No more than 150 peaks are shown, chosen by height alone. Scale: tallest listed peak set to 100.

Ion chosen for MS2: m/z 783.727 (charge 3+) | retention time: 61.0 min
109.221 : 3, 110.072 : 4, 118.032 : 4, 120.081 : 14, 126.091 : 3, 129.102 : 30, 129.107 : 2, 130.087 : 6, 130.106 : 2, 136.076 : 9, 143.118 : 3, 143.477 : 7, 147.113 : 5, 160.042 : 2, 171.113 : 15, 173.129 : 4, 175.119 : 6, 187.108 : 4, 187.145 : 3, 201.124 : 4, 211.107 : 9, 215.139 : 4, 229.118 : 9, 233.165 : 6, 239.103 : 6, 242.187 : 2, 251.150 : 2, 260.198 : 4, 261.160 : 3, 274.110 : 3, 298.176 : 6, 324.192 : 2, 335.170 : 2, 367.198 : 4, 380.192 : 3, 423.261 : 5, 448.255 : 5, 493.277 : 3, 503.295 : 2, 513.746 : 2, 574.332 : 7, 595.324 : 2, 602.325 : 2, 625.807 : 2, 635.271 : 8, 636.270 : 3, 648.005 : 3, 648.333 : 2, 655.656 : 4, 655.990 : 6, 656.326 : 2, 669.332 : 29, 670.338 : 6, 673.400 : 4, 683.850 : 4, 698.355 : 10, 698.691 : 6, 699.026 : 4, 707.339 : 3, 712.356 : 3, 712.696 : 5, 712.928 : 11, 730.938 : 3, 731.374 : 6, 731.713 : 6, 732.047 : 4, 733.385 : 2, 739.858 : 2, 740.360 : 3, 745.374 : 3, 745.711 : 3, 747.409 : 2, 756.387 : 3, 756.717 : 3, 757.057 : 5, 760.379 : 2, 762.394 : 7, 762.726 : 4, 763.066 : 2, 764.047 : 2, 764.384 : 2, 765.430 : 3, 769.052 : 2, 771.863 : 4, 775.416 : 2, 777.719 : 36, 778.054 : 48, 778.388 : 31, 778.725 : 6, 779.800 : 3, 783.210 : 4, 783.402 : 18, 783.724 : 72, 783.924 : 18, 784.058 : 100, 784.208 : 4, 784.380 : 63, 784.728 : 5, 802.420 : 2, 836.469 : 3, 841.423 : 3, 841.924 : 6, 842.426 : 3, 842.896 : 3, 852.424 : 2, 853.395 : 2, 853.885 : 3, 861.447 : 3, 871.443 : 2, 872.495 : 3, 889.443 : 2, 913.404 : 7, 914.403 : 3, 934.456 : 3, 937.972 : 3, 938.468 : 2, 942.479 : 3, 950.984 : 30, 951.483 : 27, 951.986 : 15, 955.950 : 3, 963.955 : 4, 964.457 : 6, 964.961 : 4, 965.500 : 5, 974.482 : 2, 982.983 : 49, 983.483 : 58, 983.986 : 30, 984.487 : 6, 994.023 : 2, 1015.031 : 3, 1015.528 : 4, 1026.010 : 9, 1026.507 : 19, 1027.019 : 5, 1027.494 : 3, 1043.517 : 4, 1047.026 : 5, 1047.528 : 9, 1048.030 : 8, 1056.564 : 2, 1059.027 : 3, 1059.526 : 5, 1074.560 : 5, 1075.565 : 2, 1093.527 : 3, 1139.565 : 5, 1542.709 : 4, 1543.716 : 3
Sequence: (ac)-DVKPM(ox)SQQFRDFFIEYLK
How sure: 25%
Competing matches: something else (75%)
Fragment assignments: 147.113 (y1+); 260.198 (y2+); 423.261 (y3+); 1074.560 (y8+); 934.456 (y14++); 982.983 (y15++); 655.656 (y15+++); 1047.026 (y16++); 698.355 (y16+++); 842.896 (b13++); 963.955 (b15++); 129.102 (y1-H2O+); 130.087 (y1-NH3+); 242.187 (y2-H2O+); 324.192 (y5-H2O++); 852.424 (y13-NH3++); 950.984 (y15-CH4SO++); 974.482 (y15-NH3++); 1015.031 (y16-CH4SO++); 239.103 (b2-H2O+); 367.198 (b3-H2O+); 1093.527 (b17-NH3++); 229.118 (a2+); 762.394 (precursor-CH4SO+++); 777.719 (precursor-H2O+++); 783.724 (precursor+++); 120.081 (F immonium); 136.076 (Y immonium); 130.106 (y1-H2O+ iso1); 655.990 (y15+++ iso1); 656.326 (y15+++ iso2); 698.691 (y16+++ iso1); 699.026 (y16+++ iso2); 762.726 (precursor-CH4SO+++ iso1); 763.066 (precursor-CH4SO+++ iso2); 778.054 (precursor-H2O+++ iso1); 778.388 (precursor-H2O+++ iso2); 778.725 (precursor-H2O+++ iso3); 784.058 (precursor+++ iso1); 951.483 (y15-CH4SO++ iso1); 951.986 (y15-CH4SO++ iso2); 964.457 (b15++ iso1); 964.961 (b15++ iso2); 983.483 (y15++ iso1); 983.986 (y15++ iso2); 984.487 (y15++ iso3); 1015.528 (y16-CH4SO++ iso1); 1047.528 (y16++ iso1); 1048.030 (y16++ iso2); 1075.565 (y8+ iso1)

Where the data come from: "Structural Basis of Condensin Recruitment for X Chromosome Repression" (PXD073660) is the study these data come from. The specimen is from Caenorhabditis elegans. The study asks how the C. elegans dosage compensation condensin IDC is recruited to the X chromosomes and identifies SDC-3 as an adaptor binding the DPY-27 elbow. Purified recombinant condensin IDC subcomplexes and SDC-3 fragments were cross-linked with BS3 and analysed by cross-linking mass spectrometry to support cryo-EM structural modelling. Recorded for this sample: treatment: BS3 cross-linking; dose: 0.5 mM BS3; extract: in-gel trypsin digest of cross-linked bands. For digestion, trypsin was used. Instrument of acquisition: Orbitrap Ascend.